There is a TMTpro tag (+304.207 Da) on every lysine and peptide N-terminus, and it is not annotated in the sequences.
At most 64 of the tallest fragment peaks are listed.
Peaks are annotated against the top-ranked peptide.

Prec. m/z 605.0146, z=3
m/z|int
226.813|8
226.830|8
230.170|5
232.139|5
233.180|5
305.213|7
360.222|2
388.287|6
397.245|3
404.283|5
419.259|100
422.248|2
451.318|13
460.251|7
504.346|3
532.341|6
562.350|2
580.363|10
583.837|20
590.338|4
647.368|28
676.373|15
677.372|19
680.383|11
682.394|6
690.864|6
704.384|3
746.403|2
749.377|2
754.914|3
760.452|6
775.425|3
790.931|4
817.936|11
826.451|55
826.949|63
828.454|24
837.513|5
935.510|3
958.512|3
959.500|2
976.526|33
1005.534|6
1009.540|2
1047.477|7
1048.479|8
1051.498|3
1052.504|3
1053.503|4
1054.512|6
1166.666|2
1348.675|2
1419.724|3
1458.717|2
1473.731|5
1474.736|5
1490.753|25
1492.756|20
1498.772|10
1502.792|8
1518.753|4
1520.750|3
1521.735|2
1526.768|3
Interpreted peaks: cleaved tag = 305.21 | y3-17^2+ = 360.22 | b1 = 419.26 | y1 = 451.32 | a2 = 504.35 | b2 = 532.34 | y2-18 = 562.35 | y2 = 580.36 | y7^2+ = 583.84 | b3 = 647.37 | b4 = 760.45 | y4 = 837.51 | y5-17 = 935.51 | b6-18 = 958.51 | b6-17 = 959.50 | b6 = 976.53 | y7 = 1166.67
Top hit: NLDITDTREK
P(correct): 0.99
Mods: only the fixed ones; Elemental formula: C65[13C]14H135N17[15N]4O26

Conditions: The peptides result from digestion with trypsin. MS instrument: Orbitrap Fusion Lumos.